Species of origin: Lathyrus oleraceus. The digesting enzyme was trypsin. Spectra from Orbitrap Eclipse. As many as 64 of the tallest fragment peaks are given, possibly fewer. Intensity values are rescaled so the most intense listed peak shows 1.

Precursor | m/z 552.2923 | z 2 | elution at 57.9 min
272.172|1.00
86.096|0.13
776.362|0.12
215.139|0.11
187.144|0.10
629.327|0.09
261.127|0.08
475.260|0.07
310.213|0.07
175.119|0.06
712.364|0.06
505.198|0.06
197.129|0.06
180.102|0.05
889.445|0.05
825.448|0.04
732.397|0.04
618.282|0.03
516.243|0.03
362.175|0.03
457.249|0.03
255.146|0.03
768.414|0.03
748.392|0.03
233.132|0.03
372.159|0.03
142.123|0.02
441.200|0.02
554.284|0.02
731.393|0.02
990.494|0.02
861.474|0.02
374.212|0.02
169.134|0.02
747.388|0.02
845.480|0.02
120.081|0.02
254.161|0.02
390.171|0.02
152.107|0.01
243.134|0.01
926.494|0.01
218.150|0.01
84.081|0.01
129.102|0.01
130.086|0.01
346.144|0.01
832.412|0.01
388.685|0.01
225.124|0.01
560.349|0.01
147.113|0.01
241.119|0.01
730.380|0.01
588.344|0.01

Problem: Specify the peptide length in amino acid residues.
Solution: 9 residues in total.

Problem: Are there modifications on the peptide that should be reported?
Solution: Yes, it is modified: oxidation on M4.

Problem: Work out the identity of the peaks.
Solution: 175.119 = y1, 272.172 = y2, 516.243 = y4, 629.327 = y5, 776.362 = y6, 388.685 = y6(2+), 889.445 = y7, 990.494 = y8, 215.139 = b2, 475.260 = b4, 588.344 = b5, 832.412 = b7, 254.161 = y2-H2O, 255.146 = y2-NH3, 712.364 = y6-CH4SO, 825.448 = y7-CH4SO, 926.494 = y8-CH4SO, 197.129 = b2-H2O, 310.213 = b3-H2O, 457.249 = b4-H2O, 768.414 = b7-CH4SO, 187.144 = a2, 560.349 = a5, 225.124 = int(IE-H2O), 233.132 = int(IM(ox)-CO), 243.134 = int(IE), 261.127 = int(IM(ox)), 362.175 = int(TIM(ox)), 372.159 = int(M(ox)IE-H2O), 374.212 = int(IM(ox)I), 390.171 = int(M(ox)IE), 505.198 = int(M(ox)IED), 86.096 = imm. L/I

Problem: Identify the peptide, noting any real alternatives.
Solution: LTIM(ox)IEDPR
Estimated confidence: almost certain, 99%

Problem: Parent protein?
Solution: Ycf3-interacting protein 1 (KIW84_043333, A0A9D4XDN6, Pisum sativum), residues 131 to 139.

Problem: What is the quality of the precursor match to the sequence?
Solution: With a calculated m/z of 552.2919, the error comes to +0.7 ppm.